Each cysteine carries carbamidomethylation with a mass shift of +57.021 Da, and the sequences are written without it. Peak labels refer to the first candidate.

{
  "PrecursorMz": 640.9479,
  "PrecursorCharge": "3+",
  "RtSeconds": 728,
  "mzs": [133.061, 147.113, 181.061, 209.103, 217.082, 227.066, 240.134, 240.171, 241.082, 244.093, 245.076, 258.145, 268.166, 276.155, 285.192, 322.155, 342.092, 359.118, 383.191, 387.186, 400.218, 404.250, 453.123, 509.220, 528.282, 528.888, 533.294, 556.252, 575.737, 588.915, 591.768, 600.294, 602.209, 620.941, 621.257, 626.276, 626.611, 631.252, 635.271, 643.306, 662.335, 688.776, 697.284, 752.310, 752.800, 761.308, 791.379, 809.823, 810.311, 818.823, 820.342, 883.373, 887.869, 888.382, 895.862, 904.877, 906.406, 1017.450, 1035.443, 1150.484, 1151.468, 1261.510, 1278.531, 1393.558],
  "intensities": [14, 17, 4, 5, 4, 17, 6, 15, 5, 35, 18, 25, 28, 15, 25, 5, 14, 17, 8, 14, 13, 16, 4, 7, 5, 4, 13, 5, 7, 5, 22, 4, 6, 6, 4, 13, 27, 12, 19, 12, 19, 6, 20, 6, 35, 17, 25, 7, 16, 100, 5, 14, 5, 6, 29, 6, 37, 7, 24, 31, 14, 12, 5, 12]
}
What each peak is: y1 147.113; internal DE-CO 217.082; internal DE-H2O 227.066; internal DQ 244.093; internal DE 245.076; y2-H2O 258.145; b2-NH3 268.166; y2 276.155; b2 285.192; b5 2+ 322.155; internal DQD 359.118; b3-NH3 383.191; y6-H2O 2+ 387.186; b3 400.218; y3 404.250; y8-H2O 2+ 509.220; b4 528.282; y4 533.294; y9 2+ 575.737; y14 3+ 588.915; b10-H2O 2+ 621.257; b5-NH3 626.276; y10-NH3 2+ 631.252; precursor-NH3 3+ 635.271; b5 643.306; y5 662.335; y11-NH3 2+ 688.776; y11 2+ 697.284; y12-H2O 2+ 752.310; y12-NH3 2+ 752.800; y12 2+ 761.308; y6 791.379; y13-H2O 2+ 809.823; y13-NH3 2+ 810.311; y13 2+ 818.823; b14 2+ 887.869; y7-H2O 888.382; y7 906.406; y8-H2O 1017.450; y8 1035.443; y9 1150.484; y10-NH3 1261.510; y10 1278.531; y11 1393.558
Match: [Carbamyl]-LKDQDQDEDEEEKEK (very strong, 99%)
Precursor mass error: -0.7 ppm; Protein: General transcription factor IIF subunit 1 (GTF2F1, P35269)

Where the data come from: Biological source: Homo sapiens. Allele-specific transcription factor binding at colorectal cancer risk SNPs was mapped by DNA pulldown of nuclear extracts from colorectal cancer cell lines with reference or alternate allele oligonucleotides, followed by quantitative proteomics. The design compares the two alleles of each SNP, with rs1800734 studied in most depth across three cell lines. The sample: strain: LoVo. Digestion enzyme: trypsin. Peptides were fragmented with HCD.